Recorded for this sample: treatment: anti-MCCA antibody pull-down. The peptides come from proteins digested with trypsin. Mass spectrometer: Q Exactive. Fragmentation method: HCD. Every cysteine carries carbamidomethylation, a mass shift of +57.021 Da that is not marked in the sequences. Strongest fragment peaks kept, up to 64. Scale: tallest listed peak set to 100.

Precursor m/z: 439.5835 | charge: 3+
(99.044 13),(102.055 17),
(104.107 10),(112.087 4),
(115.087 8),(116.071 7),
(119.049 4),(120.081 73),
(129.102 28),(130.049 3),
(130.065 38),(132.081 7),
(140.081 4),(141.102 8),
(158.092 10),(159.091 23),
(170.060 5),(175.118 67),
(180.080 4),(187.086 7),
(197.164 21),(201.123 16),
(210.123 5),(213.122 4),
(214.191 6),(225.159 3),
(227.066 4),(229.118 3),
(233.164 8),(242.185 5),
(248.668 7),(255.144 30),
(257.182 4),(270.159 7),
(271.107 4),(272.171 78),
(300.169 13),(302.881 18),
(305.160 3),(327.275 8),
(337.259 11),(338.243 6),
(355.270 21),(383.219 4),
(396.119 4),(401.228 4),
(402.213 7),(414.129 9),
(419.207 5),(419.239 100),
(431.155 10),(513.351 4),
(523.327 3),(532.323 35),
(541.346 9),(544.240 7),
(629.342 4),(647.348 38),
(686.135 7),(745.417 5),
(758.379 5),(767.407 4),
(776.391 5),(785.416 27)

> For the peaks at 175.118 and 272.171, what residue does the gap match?
The spacing comes out at 97.053. That corresponds to proline (P), residue mass 97.053.

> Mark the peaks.
102.06 (immonium E); 112.09 (immonium R-17); 120.08 (immonium F); 158.09 (y1-17); 159.09 (immonium W); 175.12 (y1); 201.12 (int(DI-28)); 210.12 (y3^2); 214.19 (a2); 225.16 (b2-17); 229.12 (int(DI)); 242.19 (b2); 255.14 (y2-17); 272.17 (y2); 300.17 (int(IW)); 327.28 (a3); 337.26 (b3-18); 338.24 (b3-17); 355.27 (b3); 401.23 (y3-18); 402.21 (y3-17); 419.24 (y3); 431.16 (int(WED)); 513.35 (a4); 532.32 (y4); 541.35 (b4); 544.24 (int(IWED)); 629.34 (y5-18); 647.35 (y5); 758.38 (y6-18); 767.41 (b6-18); 776.39 (y6); 785.42 (b6)

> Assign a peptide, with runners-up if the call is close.
KIIWEDIFPR (near certain)

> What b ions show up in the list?
b2, b3, b4 and b6.

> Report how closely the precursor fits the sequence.
Using the theoretical m/z of 439.5836, one obtains an error of -0.1 ppm.